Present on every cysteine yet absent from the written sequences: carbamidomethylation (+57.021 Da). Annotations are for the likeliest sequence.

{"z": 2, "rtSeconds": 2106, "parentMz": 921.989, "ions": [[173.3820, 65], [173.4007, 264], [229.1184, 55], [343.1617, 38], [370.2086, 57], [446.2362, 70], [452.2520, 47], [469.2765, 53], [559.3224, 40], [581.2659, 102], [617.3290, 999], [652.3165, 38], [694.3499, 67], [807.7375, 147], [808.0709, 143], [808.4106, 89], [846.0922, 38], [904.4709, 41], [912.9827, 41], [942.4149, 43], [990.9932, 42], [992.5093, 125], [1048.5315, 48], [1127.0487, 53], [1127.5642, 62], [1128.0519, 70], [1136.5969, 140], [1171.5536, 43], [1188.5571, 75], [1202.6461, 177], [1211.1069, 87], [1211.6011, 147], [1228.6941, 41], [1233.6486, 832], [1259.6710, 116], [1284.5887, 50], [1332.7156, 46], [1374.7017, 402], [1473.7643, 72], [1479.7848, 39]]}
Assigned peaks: 581.27 = y5, 694.35 = y6, 992.51 = y10, 1202.65 = y12, 1259.67 = y13, 1374.70 = y14, 1473.76 = y15, 370.21 = b4, 469.28 = b5, 452.25 = b5-NH3, 912.98 = precursor-H2O 2+
Candidates, best first:
1. AIANVN[Deamidated]GPIAGAVIGYDAR (highly likely, 90%)
Formula: C81H131N23O26
Theoretical neutral mass: 1841.9636 Da
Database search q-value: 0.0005
Measured neutral mass: 1841.963 Da

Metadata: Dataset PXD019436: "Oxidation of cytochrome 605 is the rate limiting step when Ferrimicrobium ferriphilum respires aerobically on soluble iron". The sample material stems from Ferrimicrobium acidiphilum DSM 19497. Experimental condition: run type: fraction series; strain: DSM 19497; material: cells; fraction: basic reverse phase fraction 10. Cleavage enzyme: trypsin. Fragment spectra were generated by HCD and measured on Orbitrap Fusion.